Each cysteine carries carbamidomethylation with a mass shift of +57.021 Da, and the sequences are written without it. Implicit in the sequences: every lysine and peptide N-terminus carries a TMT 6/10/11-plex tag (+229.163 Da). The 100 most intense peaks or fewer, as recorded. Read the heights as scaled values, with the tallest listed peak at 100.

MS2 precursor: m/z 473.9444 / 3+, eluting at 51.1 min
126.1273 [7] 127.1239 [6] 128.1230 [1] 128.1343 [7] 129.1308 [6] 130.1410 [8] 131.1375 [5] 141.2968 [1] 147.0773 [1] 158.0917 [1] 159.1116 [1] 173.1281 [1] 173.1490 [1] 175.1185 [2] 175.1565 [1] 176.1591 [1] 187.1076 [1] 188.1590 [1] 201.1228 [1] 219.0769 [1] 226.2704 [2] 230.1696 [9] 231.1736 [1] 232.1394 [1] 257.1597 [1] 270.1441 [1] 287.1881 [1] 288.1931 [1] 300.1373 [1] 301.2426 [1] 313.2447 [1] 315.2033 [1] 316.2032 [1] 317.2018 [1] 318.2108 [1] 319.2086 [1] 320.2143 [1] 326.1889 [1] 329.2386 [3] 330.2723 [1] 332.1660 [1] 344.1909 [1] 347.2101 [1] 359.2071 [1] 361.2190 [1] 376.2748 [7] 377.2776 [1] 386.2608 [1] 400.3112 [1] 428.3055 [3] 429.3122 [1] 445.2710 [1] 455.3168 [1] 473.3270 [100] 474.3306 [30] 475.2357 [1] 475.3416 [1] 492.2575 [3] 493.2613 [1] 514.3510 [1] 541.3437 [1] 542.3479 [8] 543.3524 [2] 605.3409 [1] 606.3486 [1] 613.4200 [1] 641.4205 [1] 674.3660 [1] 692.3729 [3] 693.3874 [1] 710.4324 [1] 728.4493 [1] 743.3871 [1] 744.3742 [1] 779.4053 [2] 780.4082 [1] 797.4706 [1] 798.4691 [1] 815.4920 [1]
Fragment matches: 175.1185 = y1+; 361.2190 = y3+; 492.2575 = y4+; 605.3409 = y5+; 692.3729 = y6+; 779.4053 = y7+; 329.2386 = b1+; 428.3055 = b2+; 542.3479 = b3+; 641.4205 = b4+; 728.4493 = b5+; 158.0917 = y1-NH3+; 257.1597 = y2-NH3+; 344.1909 = y3-NH3+; 674.3660 = y6-H2O+; 710.4324 = b5-H2O+; 797.4706 = b6-H2O+; 301.2426 = a1+; 400.3112 = a2+; 514.3510 = a3+; 613.4200 = a4+; 159.1116 = VS-CO internal; 173.1281 = SI-CO internal; 187.1076 = VS internal; 201.1228 = SI internal; 219.0769 = MS internal; 230.1696 = tag ion; 126.1273 = reporter ion; 127.1239 = reporter ion; 128.1230 = reporter ion; 128.1343 = reporter ion; 129.1308 = reporter ion; 130.1410 = reporter ion; 131.1375 = reporter ion; 231.1736 = tag ion isotope; 429.3122 = b2+ isotope; 493.2613 = y4+ isotope; 543.3524 = b3+ isotope; 606.3486 = y5+ isotope; 780.4082 = y7+ isotope; 798.4691 = b6-H2O+ isotope
Proposed sequence: VVNVSSIMSVR (99%)
PTMs: only the fixed ones
Calculated mass: 1418.8118 Da
Explained intensity: 36%
Backbone bonds with an ion: 9 of 10
Residues the ladder does not order: S9-V10

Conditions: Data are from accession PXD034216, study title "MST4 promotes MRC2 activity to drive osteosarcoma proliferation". The sample material stems from Homo sapiens. Experimental condition: strain: SaOS-2; material: osteosarcoma cells; tmt mix: MST4 overexpression and empty vector control, three replicates each. The proteins underwent trypsin digestion. Fragmentation by HCD; spectra measured on Orbitrap Fusion.